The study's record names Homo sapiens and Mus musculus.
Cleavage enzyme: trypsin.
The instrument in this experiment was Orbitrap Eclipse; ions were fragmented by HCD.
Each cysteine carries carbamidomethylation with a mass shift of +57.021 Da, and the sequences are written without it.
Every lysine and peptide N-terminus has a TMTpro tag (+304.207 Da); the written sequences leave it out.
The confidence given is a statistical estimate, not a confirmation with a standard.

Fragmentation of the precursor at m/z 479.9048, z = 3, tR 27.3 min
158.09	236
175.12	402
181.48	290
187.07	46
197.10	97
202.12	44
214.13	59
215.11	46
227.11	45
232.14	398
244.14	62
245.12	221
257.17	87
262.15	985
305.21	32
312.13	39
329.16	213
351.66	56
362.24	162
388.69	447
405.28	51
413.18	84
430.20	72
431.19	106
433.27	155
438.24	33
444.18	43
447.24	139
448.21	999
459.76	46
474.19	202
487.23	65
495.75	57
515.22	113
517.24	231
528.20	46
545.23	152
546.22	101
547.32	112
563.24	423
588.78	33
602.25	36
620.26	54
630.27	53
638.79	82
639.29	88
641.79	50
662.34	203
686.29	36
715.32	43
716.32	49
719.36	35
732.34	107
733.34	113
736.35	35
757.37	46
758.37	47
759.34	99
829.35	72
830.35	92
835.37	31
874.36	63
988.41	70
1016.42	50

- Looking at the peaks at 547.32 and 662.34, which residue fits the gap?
  The distance between the peaks is 115.02, which fits the residue mass of aspartate (D), 115.03.

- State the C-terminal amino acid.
  R, that is, arginine.

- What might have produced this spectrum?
  GANDGRN(+0.98)GESR (99%)

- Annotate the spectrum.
  158.09 (y1-NH3), 175.12 (y1), 187.07 (int GE), 214.13 (int GR), 244.14 (y2-H2O), 245.12 (y2-NH3), 262.15 (y2), 305.21 (intact tag), 329.16 (int DGR), 351.66 (y6-NH3++), 362.24 (b1), 388.69 (y7++), 405.28 (a2), 430.20 (y4-H2O), 431.19 (y4-NH3), 433.27 (b2), 438.24 (b6++), 444.18 (int DGRN(+0.98)), 448.21 (y4), 495.75 (b7++), 545.23 (y5-H2O), 546.22 (y5-NH3), 547.32 (b3), 563.24 (y5), 588.78 (b9++), 662.34 (b4), 719.36 (b5), 759.34 (y7-NH3), 874.36 (y8-NH3), 988.41 (y9-NH3)

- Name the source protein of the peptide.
  ATP-dependent RNA helicase DDX42 (DDX42, Q86XP3, Homo sapiens), residues 876 to 886 (shared; other genes: 1).